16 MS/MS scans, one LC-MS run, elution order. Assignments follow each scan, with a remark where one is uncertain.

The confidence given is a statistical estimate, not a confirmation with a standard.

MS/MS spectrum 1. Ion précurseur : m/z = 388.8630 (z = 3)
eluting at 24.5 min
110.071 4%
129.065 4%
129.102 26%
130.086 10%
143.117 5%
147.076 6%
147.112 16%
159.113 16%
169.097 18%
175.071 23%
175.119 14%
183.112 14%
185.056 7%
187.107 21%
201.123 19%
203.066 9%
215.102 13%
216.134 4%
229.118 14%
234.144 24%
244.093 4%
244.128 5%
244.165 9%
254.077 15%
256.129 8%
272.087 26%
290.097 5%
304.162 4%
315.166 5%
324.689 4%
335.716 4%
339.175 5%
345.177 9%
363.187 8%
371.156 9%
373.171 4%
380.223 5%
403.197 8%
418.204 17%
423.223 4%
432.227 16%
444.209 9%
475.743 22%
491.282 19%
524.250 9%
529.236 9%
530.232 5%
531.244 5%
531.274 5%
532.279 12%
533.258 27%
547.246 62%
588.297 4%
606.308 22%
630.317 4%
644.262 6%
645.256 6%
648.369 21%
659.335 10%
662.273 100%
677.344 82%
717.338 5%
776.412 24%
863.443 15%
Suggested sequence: VDSSVADKESK (confident)
PTMs: none
Formula: C47H81N13O21
Monoisotopic mass: 1163.5670 Da
Matched intensity: 54%
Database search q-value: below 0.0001
Protein's organism: Enterocloster citroniae
Order taken from the database: none
Annotation:
y1-H2O+: 129.102
y1-NH3+: 130.086
int SS-CO: 147.076
y1+: 147.112
int SS: 175.071
int DS-H2O: 185.056
a2+: 187.107
int DS: 203.066
b2+: 215.102
y2-H2O+: 216.134
y2+: 234.144
int DK: 244.128
int DSS-H2O: 272.087
int DSS: 290.097
int ADK: 315.166
y6++: 339.175
y3-H2O+: 345.177
y3+: 363.187
b4-H2O+: 371.156
int DKE: 373.171
y8-H2O++: 423.223
y8++: 432.227
int ADKE: 444.209
y9++: 475.743
y4+: 491.282
y10-H2O++: 524.250
y10++: 533.258
y5-H2O+: 588.297
y5+: 606.308
y6-H2O+: 659.335
y6+: 677.344
y7+: 776.412
y8+: 863.443

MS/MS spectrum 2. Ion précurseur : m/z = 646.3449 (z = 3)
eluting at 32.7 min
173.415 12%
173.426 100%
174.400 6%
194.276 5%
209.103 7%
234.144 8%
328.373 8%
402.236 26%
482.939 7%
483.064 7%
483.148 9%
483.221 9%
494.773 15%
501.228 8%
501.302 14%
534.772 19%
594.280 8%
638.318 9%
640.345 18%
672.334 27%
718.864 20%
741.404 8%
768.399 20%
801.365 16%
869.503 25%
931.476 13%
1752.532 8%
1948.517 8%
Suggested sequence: IRNANTAKHDTVDVPASK (probable)
PTMs: none
Formula: C81H137N27O28
Monoisotopic mass: 1936.0126 Da
Matched intensity: 42%
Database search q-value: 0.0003
Protein's organism: [Clostridium] asparagiforme
Order taken from the database: I1-A7, D10-D13, P15-A16, S17-K18
Annotation:
y2+: 234.144
y4+: 402.236
b9-H2O++: 494.773
y5+: 501.302
y10++: 534.772
precursor-H2O+++: 640.345
b13++: 718.864
b7+: 741.404
b14++: 768.399
b8+: 869.503
y9+: 931.476

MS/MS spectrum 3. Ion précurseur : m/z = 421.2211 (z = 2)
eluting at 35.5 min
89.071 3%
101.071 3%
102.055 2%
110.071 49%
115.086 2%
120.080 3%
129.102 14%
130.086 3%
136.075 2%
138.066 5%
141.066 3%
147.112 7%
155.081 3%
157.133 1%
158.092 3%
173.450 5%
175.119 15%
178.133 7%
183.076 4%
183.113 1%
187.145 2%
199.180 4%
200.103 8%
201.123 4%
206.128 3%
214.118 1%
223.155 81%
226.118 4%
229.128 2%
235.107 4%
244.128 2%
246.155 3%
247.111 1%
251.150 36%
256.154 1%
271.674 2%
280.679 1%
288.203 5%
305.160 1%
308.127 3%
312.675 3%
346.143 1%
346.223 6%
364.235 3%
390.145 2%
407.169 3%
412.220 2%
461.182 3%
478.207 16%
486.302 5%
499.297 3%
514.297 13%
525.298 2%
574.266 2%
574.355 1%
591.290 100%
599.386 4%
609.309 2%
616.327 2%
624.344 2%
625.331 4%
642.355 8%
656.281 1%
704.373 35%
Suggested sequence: HIIAC[+58.0055]AR (probable)
Protein's organism: Enterocloster hominis
Annotation:
imm(H): 110.071
y1-NH3+: 158.092
y1+: 175.119
a2+: 223.155
y2-NH3+: 229.128
y2+: 246.155
b2+: 251.150
int IAC[+58.0055]: 346.143
b3-H2O+: 346.223
b3+: 364.235
y3-NH3+: 390.145
y3+: 407.169
y4-NH3+: 461.182
y4+: 478.207
y5-NH3+: 574.266
y5+: 591.290
y6+: 704.373

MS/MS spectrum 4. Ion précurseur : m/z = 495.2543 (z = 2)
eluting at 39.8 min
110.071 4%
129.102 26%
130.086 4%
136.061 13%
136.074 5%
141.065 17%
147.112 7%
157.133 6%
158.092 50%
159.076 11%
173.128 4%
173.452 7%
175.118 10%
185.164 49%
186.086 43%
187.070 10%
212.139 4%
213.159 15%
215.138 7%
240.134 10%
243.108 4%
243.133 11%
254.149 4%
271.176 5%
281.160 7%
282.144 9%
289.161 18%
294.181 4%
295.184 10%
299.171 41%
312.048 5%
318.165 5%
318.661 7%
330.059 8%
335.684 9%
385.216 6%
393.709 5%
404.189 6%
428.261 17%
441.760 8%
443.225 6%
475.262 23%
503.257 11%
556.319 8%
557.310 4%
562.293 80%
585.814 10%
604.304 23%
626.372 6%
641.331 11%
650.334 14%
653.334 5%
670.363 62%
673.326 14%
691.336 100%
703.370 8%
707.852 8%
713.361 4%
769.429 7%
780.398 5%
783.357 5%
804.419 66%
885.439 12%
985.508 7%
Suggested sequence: NALESGGSVR (confident)
PTMs: none
Formula: C39H68N14O16
Monoisotopic mass: 988.4938 Da
Matched intensity: 48%
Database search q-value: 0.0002
Protein's organism: [Clostridium] asparagiforme
Order taken from the database: N1-A2, G6-V9
Annotation:
a2+: 158.092
y1+: 175.118
b2+: 186.086
int LE-CO: 215.138
int LE: 243.133
a3+: 271.176
b3-H2O+: 281.160
b3-NH3+: 282.144
b3+: 299.171
y8-H2O++: 393.709
y5+: 475.262
y6+: 562.293
y7-H2O+: 673.326
y7+: 691.336
y8+: 804.419
Probable co-eluting peptide: ADEGKGPQVTVDNR, 3+, precursor 495.91. Ions: b2+ 187.070, y2+ 289.161, y3+ 404.189, y4+ 503.257, y5+ 604.304, y6+ 703.370, b8+ 783.357, y9+ 985.508

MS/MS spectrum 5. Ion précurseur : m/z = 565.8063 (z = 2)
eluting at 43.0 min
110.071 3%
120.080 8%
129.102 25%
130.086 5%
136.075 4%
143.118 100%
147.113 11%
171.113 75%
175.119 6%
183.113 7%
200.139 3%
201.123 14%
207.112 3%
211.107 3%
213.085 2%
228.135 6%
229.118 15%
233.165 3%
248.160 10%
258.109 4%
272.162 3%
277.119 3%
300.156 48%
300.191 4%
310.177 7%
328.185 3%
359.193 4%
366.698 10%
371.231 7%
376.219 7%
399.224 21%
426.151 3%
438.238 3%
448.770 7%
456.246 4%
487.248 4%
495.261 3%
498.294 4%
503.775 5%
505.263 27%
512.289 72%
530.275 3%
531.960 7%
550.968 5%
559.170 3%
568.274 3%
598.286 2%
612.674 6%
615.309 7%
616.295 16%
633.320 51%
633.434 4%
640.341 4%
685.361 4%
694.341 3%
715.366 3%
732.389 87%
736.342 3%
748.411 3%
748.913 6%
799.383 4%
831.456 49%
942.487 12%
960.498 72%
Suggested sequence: AVEVVQEQTK (confident)
PTMs: none
Formula: C48H83N13O18
Monoisotopic mass: 1129.5979 Da
Matched intensity: 79%
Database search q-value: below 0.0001
Protein's organism: Enterocloster citroniae
Order taken from the database: A1-V2
Annotation:
y1-H2O+: 129.102
y1-NH3+: 130.086
a2+: 143.118
y1+: 147.113
b2+: 171.113
int VQ-CO: 200.139
int VE-CO: 201.123
int VE-H2O: 211.107
int VQ: 228.135
int VE: 229.118
y2+: 248.160
int QE: 258.109
a3+: 272.162
b3+: 300.156
int VEV-H2O: 310.177
int VEV: 328.185
y3-NH3+: 359.193
y6++: 366.698
a4+: 371.231
y3+: 376.219
b4+: 399.224
int EVVQ: 456.246
y4-H2O+: 487.248
b5+: 498.294
y4+: 505.263
y5-H2O+: 615.309
y5-NH3+: 616.295
y5+: 633.320
y6-NH3+: 715.366
y6+: 732.389
y7+: 831.456
y8-H2O+: 942.487
y8+: 960.498

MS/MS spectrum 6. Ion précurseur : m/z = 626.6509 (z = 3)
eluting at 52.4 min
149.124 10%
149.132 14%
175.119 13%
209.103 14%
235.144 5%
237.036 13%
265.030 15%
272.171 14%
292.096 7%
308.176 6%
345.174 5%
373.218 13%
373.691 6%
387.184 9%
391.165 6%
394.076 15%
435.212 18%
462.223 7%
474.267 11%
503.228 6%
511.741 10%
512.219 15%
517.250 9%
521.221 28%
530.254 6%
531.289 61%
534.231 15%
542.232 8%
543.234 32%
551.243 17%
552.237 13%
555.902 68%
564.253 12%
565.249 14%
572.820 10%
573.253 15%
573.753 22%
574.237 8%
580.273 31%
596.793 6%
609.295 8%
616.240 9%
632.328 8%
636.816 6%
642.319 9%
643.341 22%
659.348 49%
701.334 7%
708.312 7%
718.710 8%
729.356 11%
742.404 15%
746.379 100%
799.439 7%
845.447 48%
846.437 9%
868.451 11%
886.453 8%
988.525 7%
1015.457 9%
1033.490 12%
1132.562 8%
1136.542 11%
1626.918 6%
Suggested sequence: TKDANLVGSM[Oxidation]VSQGTTPR (confident)
PTMs: oxidation on M10
Formula: C76H132N24O29S
Monoisotopic mass: 1876.9313 Da
Matched intensity: 47%
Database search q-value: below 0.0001
Protein's organism: [Clostridium] asparagiforme
Order taken from the database: T1-D3, A4-N5
Annotation:
y1+: 175.119
y2+: 272.171
int GSM[Oxidation]: 292.096
b3+: 345.174
y3+: 373.218
y7++: 373.691
int VGSM[Oxidation]: 391.165
y4+: 474.267
b10++: 517.250
b5+: 530.254
y5+: 531.289
y12-H2O++: 609.295
y6-NH3+: 642.319
b6+: 643.341
y6+: 659.348
y7-NH3+: 729.356
b7+: 742.404
y7+: 746.379
b8+: 799.439
y8+: 845.447
b9-H2O+: 868.451
b9+: 886.453
b10+: 1033.490
b11+: 1132.562
y11+: 1136.542

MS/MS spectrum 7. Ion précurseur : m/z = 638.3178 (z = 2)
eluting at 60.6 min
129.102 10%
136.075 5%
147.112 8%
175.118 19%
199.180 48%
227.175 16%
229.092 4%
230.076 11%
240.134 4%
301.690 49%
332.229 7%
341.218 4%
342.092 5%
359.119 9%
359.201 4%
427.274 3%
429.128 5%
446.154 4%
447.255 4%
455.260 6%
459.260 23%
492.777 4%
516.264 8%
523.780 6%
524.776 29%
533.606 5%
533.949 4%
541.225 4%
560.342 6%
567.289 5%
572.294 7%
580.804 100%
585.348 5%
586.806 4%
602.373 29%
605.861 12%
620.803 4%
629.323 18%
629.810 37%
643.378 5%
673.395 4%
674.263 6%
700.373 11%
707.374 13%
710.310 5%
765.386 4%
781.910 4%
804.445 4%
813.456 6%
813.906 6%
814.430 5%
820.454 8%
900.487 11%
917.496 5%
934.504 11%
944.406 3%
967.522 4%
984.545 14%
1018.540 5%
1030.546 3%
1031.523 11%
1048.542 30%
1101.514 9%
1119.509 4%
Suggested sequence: DNESLDSALRR (confident)
PTMs: none
Formula: C50H86N18O21
Monoisotopic mass: 1274.6215 Da
Matched intensity: 50%
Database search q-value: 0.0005
Protein's organism: Enterocloster citroniae
Order taken from the database: S7-R10
Annotation:
y1+: 175.118
b2+: 230.076
y5++: 301.690
b3-NH3+: 342.092
b3+: 359.119
y6++: 359.201
y3-NH3+: 427.274
b4-NH3+: 429.128
b4+: 446.154
y8++: 459.260
y9++: 523.780
b5-H2O+: 541.225
y10-NH3++: 572.294
y10++: 580.804
y5-NH3+: 585.348
y5+: 602.373
precursor-NH3++: 629.810
b6+: 674.263
y6-NH3+: 700.373
y7-NH3+: 813.456
y8-NH3+: 900.487
b10+: 1101.514
Probable co-eluting peptide: LINNIM[Oxidation]LDGKK, 2+, precursor 637.86. Ions: y1+ 147.112, b2+ 227.175, y3+ 332.229, b3+ 341.218, y4+ 447.255, b4+ 455.260, y5+ 560.342, y6+ 707.374, y7+ 820.454, y8+ 934.504, y9+ 1048.542

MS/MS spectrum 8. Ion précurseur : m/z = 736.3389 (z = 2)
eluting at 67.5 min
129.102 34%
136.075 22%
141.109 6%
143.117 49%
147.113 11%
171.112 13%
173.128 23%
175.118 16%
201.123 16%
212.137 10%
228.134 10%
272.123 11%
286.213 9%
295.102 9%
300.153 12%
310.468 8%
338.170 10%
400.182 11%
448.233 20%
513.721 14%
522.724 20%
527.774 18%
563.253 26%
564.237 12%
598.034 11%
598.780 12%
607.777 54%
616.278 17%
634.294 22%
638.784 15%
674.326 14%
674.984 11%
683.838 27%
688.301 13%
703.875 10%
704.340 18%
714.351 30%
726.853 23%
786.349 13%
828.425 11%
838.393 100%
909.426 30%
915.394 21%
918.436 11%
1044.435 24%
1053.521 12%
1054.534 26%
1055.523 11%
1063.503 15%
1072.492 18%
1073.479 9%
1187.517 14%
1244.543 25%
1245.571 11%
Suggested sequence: AGVGDYAPSTYDQK (probable)
PTMs: none
Formula: C64H94N16O24
Monoisotopic mass: 1470.6627 Da
Matched intensity: 30%
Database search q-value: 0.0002
Protein's organism: [Clostridium] asparagiforme
Order taken from the database: A1-V3, P8-Q13
Annotation:
y1-H2O+: 129.102
imm(Y): 136.075
y1+: 147.113
b3+: 228.134
int VGD: 272.123
b5+: 400.182
b7-H2O+: 616.278
y7+: 838.393
y8+: 909.426
y9+: 1072.492
y10+: 1187.517
y11+: 1244.543

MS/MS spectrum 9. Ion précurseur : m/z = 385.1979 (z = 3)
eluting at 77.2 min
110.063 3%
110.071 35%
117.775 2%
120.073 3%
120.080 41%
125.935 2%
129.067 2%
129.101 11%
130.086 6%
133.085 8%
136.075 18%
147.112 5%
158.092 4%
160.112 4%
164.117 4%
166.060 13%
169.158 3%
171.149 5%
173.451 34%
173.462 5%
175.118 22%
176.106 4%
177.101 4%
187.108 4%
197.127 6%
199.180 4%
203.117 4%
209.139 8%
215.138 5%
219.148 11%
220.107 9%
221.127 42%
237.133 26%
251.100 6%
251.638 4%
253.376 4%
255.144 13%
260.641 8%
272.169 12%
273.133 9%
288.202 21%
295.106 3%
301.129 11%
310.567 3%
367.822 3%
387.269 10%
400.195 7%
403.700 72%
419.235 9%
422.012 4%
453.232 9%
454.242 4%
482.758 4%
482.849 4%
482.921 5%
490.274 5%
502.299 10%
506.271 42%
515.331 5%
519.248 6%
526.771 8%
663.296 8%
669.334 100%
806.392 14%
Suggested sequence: TFVHYSFPR (confident)
PTMs: none
Formula: C56H76N14O13
Monoisotopic mass: 1152.5716 Da
Matched intensity: 65%
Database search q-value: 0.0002
Order taken from the database: none
Annotation:
imm(H): 110.071
imm(F): 120.080
imm(Y): 136.075
y1-NH3+: 158.092
y1+: 175.118
int VH-CO: 209.139
a2+: 221.127
int VH: 237.133
int YS: 251.100
y2-NH3+: 255.144
y2+: 272.169
int HY-CO: 273.133
int HY: 301.129
int VHY: 400.195
y6++: 403.700
y3+: 419.235
y7++: 453.232
y4+: 506.271
y8++: 526.771
y5+: 669.334
y6+: 806.392

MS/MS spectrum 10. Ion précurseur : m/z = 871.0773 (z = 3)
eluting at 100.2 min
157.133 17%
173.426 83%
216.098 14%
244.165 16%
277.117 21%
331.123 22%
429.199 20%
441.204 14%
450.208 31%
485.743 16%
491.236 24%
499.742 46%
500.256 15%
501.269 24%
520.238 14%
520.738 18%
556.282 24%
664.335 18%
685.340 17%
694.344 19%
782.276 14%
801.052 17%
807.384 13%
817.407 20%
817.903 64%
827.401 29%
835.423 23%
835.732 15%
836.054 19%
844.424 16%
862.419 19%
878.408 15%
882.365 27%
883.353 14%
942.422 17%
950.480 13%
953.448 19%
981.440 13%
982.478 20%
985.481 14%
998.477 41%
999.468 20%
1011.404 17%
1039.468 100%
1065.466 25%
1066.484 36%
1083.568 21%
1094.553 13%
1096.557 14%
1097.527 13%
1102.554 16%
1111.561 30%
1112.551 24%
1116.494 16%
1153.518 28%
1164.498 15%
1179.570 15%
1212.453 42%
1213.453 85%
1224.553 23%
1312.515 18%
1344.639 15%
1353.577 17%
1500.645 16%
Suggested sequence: QWDRGQQVIFEANPDYYGEAPK (confident)
PTMs: none
Formula: C118H167N31O37
Monoisotopic mass: 2610.2139 Da
Matched intensity: 42%
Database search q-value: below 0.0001
Protein's organism: [Clostridium] asparagiforme
Order taken from the database: Q1-Q7, G18-A20, P21-K22
Annotation:
y2+: 244.165
b7-H2O++: 441.204
b7++: 450.208
b8-NH3++: 491.236
b8++: 499.742
y5+: 501.269
y9++: 520.238
y9++ 13C: 520.738
b9++: 556.282
y6+: 664.335
b11-H2O++: 685.340
b11++: 694.344
y14++: 807.384
y7+: 827.401
b14++: 835.423
y8+: 942.422
b8-NH3+: 981.440
b8+: 998.477
y9+: 1039.468
a9+: 1083.568
b9-NH3+: 1094.553
b9+: 1111.561
y10+: 1153.518
y11+: 1224.553
y12+: 1353.577
y13+: 1500.645

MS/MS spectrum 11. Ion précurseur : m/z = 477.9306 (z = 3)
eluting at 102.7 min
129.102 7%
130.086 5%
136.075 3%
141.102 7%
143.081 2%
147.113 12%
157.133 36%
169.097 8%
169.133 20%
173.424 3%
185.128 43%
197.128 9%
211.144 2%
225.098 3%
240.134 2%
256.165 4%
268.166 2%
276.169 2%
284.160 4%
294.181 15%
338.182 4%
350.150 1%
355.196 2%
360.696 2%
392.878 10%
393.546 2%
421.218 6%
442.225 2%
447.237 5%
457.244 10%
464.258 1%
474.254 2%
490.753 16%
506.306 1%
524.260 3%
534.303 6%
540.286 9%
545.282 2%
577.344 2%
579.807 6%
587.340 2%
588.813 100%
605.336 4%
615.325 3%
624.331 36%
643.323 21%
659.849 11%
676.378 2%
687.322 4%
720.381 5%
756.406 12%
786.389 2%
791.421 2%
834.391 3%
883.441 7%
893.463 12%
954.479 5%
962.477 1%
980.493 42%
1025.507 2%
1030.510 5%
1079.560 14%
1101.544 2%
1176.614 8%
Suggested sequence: LAAPVSHIWYFK (confident)
PTMs: none
Formula: C72H102N16O15
Monoisotopic mass: 1430.7711 Da
Matched intensity: 90%
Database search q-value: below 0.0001
Order taken from the database: none
Annotation:
y1-H2O+: 129.102
y1-NH3+: 130.086
imm(Y): 136.075
int AP-CO: 141.102
int AA: 143.081
y1+: 147.113
a2+: 157.133
int AP: 169.097
int PV-CO: 169.133
b2+: 185.128
int PV: 197.128
int SH: 225.098
int AAP: 240.134
b3+: 256.165
int APV: 268.166
y2-H2O+: 276.169
int PVS: 284.160
y2+: 294.181
int SHI: 338.182
int WY: 350.150
int APVS: 355.196
y9+++: 392.878
int PVSH: 421.218
y6++: 447.237
y3+: 457.244
y7++: 490.753
int SHIW: 524.260
int PVSHI: 534.303
y8++: 540.286
y9-H2O++: 579.807
y9++: 588.813
y10-H2O++: 615.325
y10++: 624.331
y4+: 643.323
y11++: 659.849
b7+: 676.378
int PVSHIW: 720.381
y5+: 756.406
y6+: 893.463
y7+: 980.493
y8+: 1079.560
y9+: 1176.614

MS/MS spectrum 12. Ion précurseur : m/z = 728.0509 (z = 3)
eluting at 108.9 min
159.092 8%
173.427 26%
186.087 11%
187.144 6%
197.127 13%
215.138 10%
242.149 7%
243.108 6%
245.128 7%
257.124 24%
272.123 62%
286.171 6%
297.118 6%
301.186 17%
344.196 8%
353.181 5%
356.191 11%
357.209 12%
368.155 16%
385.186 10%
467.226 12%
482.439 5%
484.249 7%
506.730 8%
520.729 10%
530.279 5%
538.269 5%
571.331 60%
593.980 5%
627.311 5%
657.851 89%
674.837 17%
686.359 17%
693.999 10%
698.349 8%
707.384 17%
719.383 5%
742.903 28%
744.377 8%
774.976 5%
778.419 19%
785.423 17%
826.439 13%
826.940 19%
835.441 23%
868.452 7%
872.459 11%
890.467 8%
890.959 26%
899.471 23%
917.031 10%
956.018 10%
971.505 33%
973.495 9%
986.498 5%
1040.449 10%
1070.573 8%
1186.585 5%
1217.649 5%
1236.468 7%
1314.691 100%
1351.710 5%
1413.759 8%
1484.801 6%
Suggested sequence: AAEIQNAAVPFVWVDGPNRK (confident)
PTMs: none
Formula: C99H152N28O28
Monoisotopic mass: 2181.1331 Da
Matched intensity: 73%
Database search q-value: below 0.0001
Protein's organism: [Clostridium] asparagiforme
Order taken from the database: A1-E3, G16-K20
Annotation:
imm(W): 159.092
int NA: 186.087
int VP: 197.127
int IQ: 242.149
int QN: 243.108
int PF: 245.128
int NAA: 257.124
b3+: 272.123
y5++: 286.171
int VPF: 344.196
int IQN: 356.191
int PFVW: 530.279
y5+: 571.331
b6+: 627.311
y11++: 657.851
y6+: 686.359
b7+: 698.349
y12++: 707.384
y13++: 742.903
y14++: 778.419
y7+: 785.423
y15-H2O++: 826.439
y15-NH3++: 826.940
y15++: 835.441
b9+: 868.452
y16-H2O++: 890.467
y16-NH3++: 890.959
y16++: 899.471
y17++: 956.018
y8+: 971.505
y9+: 1070.573
y10+: 1217.649
y11+: 1314.691
y12+: 1413.759
y13+: 1484.801

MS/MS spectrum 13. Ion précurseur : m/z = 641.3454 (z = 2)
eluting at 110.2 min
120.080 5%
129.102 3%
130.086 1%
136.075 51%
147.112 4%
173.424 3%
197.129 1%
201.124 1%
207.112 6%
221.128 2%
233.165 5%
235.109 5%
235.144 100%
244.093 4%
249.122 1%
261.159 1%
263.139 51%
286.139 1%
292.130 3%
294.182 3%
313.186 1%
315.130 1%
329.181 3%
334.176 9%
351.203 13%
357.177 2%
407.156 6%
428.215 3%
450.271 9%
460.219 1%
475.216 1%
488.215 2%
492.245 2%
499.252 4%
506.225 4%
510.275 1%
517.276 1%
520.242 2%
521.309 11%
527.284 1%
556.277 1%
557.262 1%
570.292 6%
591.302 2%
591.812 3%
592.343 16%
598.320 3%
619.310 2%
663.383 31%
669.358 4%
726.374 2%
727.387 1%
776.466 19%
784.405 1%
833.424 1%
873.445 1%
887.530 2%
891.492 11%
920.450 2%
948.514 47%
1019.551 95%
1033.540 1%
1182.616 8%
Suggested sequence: VYAGDIAAAVGFK (confident)
PTMs: none
Formula: C60H92N14O17
Monoisotopic mass: 1280.6765 Da
Matched intensity: 89%
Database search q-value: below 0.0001
Protein's organism: Enterocloster hominis
Order taken from the database: none
Annotation:
imm(F): 120.080
y1-H2O+: 129.102
y1-NH3+: 130.086
imm(Y): 136.075
y1+: 147.112
int YA-CO: 207.112
int YA: 235.109
a2+: 235.144
int AGD: 244.093
b2+: 263.139
int GDI: 286.139
int YAG: 292.130
y2+: 294.182
int AAAV: 313.186
b3+: 334.176
y3+: 351.203
int AGDI: 357.177
int YAGD: 407.156
y4+: 450.271
b5-H2O+: 488.215
b5+: 506.225
y11++: 510.275
y5+: 521.309
y12++: 591.812
y6+: 592.343
b6+: 619.310
y7+: 663.383
y8+: 776.466
y9+: 891.492
y10+: 948.514
y11+: 1019.551
y12+: 1182.616

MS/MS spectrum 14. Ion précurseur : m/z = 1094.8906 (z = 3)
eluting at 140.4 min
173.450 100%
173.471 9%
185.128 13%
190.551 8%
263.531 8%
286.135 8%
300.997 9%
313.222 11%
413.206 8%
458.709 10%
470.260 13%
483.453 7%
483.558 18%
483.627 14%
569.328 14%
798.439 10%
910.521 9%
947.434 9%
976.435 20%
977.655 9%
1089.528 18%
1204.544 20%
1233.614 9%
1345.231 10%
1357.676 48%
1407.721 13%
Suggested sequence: LAGVEVPEDTKILIGEVESVDISEEFAHEK (possible)
Annotation:
b2+: 185.128
b5+: 470.260
b6+: 569.328
y8+: 976.435
y9+: 1089.528
y10+: 1204.544
y24++: 1357.676

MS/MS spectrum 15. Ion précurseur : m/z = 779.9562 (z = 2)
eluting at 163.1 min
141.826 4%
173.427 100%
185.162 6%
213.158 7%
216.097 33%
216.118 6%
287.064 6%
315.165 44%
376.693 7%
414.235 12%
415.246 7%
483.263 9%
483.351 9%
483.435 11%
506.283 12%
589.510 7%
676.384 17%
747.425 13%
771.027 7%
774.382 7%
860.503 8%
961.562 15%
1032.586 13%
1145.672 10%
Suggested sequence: SNLVIAFKNLGINR (probable)
PTMs: none
Formula: C70H119N21O19
Monoisotopic mass: 1557.8991 Da
Matched intensity: 25%
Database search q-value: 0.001
Protein's organism: [Clostridium] asparagiforme
Order taken from the database: S1-L3, F7-R14
Annotation:
b3+: 315.165
b4+: 414.235
y8+: 961.562
y9+: 1032.586
y10+: 1145.672

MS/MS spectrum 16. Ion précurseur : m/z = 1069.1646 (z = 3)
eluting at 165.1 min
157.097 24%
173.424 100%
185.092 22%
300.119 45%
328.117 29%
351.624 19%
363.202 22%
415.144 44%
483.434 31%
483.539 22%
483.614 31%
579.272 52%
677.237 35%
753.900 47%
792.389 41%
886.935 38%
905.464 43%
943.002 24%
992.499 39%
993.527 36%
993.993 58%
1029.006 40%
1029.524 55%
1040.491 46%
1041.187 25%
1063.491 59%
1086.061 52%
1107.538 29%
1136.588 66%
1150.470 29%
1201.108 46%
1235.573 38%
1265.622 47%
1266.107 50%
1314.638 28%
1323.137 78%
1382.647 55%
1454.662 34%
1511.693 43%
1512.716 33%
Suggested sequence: SPDDFDEETLATINKFFENSLNVSETSR (probable)
PTMs: none
Formula: C138H209N35O53
Monoisotopic mass: 3204.4735 Da
Matched intensity: 36%
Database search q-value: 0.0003
Order taken from the database: S1-P2, F5-D6, E7-L10, A11-F16, E18-N19, N22-V23, S24-E25, T26-R28
Annotation:
a2+: 157.097
b2+: 185.092
b3+: 300.119
y3+: 363.202
b4+: 415.144
y5+: 579.272
b6+: 677.237
y7+: 792.389
y8+: 905.464
y9+: 992.499
y18++: 1029.006
precursor-NH3+++: 1063.491
y11+: 1235.573
y12+: 1382.647
y13-H2O+: 1511.693

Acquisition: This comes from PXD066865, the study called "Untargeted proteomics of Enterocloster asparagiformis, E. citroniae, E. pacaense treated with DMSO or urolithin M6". The sample: material: cell lysate; treatment: vehicle (DMSO); time: 4 h. For digestion, trypsin was used. Analysis was carried out on Orbitrap Fusion.